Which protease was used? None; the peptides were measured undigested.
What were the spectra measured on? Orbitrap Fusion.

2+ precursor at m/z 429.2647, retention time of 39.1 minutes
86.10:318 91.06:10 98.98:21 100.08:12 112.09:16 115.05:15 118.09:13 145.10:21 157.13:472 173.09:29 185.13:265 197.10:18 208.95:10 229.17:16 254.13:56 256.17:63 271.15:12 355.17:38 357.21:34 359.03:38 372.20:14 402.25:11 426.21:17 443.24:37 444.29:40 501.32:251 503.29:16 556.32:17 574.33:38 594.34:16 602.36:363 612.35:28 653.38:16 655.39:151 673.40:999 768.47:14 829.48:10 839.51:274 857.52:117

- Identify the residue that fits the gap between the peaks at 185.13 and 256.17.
  The residue mass of alanine (A) is 71.04, which matches the gap of 71.04.

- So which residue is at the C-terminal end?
  V, that is, valine.

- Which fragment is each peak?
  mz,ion
118.09,y1
444.29,y4
501.32,y5
602.36,y6
673.40,y7
185.13,b2
256.17,b3
357.21,b4
100.08,y1-H2O
655.39,y7-H2O
768.47,y8-H2O
157.13,a2
857.52,p
115.05,int. GG
145.10,int. AT-CO
173.09,int. AT
271.15,int. GGR
372.20,int. TGGR
86.10,immonium L/I
112.09,immonium R-NH3

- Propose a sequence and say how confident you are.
  - AIATGGRIV	very high, 99%

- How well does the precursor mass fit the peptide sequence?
  The m/z calculates to 429.2638, so the error is +2.1 ppm.

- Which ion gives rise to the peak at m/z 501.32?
  m/z 501.32 represents y5, namely the last 5 residues (GGRIV), charge 1+.

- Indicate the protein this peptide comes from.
  T-complex protein 1 subunit epsilon (CCT5, P48643), residues 334 to 342.